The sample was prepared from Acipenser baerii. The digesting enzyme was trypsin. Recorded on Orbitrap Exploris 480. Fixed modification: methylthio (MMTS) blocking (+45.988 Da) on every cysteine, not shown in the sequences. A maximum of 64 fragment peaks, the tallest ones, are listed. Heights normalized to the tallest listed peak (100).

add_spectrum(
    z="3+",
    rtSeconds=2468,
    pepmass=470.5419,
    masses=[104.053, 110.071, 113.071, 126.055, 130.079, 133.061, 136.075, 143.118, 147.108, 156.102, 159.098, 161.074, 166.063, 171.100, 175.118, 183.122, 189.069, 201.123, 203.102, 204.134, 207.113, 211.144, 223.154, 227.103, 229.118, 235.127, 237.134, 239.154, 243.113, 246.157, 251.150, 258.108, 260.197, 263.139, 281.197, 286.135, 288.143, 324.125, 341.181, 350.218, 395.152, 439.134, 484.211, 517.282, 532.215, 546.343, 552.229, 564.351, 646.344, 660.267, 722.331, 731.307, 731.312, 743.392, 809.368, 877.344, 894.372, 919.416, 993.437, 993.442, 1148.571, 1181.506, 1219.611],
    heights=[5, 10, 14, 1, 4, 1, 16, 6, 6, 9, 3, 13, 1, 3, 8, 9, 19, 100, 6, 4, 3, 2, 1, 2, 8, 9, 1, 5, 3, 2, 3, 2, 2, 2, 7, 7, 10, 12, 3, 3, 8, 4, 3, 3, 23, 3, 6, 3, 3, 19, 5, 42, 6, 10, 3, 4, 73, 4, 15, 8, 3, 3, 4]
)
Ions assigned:
* 175.118 = y1 +R
* 246.157 = y2 +A
* 395.152 = y3 +C
* 532.215 = y4 +H
* 660.267 = y5 +Q
* 731.307 = y6 +A
* 894.372 = y7 +Y
* 993.437 = y8 +V
* 1181.506 = y10 +GM
* 229.118 = b2 +DI
* 286.135 = b3 +G
* 877.344 = y7-NH3
* 201.123 = a2
* 161.074 = internal GM-CO
* 189.069 = internal GM
* 263.139 = internal VY
* 104.053 = imm. M
* 110.071 = imm. H
* 136.075 = imm. Y
Leading candidate: DIGMVYAQHCAR (99%)
Mods: only the fixed ones
Elemental formula: C58H92N18O17S3
Mass error: -0.8 ppm
Cleavages seen: 10 of 11
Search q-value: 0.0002